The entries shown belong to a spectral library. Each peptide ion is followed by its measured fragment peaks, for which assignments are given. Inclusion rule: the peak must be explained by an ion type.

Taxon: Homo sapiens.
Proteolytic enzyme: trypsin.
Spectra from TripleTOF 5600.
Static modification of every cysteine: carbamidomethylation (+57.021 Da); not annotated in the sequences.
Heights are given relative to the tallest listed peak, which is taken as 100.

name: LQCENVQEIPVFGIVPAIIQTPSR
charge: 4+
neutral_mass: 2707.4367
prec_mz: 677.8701
m/z            интенсивность  отнесение
--------------------------------------------
86.10          100            immonium L/I
120.08         27             immonium F
175.12         21             y1
242.15         24             b2
304.17         21             int(VFG)
344.20         21             int(PVF)
359.21         22             y3
460.25         52             y4
491.79         33             y9^2
588.32         51             y5
645.27         40             b5
691.39         46             y13-17^2
701.40         62             y6
744.34         38             b6
814.47         56             y7
885.53         24             y8
982.56         89             y9
984.41         29             b8-17
1001.44        50             b8
1063.61        22             y10-18
1081.65        41             y10
1114.53        40             b9
1251.75        43             y12
1398.81        35             y13
Match probability: 99%

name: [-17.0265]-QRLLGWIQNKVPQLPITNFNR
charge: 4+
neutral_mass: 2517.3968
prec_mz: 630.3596
m/z            интенсивность  отнесение
--------------------------------------------
86.10          13             immonium L/I
198.13         5              int(PQ-28)
226.12         18             int(PQ)
422.23         8              y7-18^2
431.24         20             y7^2
470.27         6              int(QNKV)
550.28         14             y4
551.32         10             b5
651.32         36             y5
651.86         8              b11-17^2
660.37         19             b11^2
708.92         6              b12^2
737.42         35             b6
764.41         23             y6
764.43         13             b13-17^2
772.93         13             b13^2
820.98         7              b14-17^2
822.51         10             a7
829.49         17             b14^2
844.43         5              y7-17
850.50         20             b7
861.46         100            y7
978.55         14             b8
1199.66        8              y10
1220.67        7              b10
1291.76        6              a11
1319.77        12             b11
Match probability: 99%

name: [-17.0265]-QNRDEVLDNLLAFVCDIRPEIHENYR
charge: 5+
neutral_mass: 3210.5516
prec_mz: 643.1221
m/z            интенсивность  отнесение
--------------------------------------------
86.10          46             immonium L/I
120.08         25             immonium F
219.11         23             int(AF)
230.08         24             int(DN)
452.22         18             y3
581.26         15             y4
590.79         17             b10^2
598.26         27             a5
626.25         60             b5
640.31         42             y15^3
663.85         60             y10^2
718.33         19             y5
725.33         81             b6
801.37         100            y12^2
831.42         15             y6
838.41         49             b7
850.92         64             y13^2
924.44         15             y14^2
953.42         36             b8
959.96         18             y15^2
960.45         27             y7
1057.52        47             y8
1067.46        72             b9
1180.58        30             b10
Match probability: 99%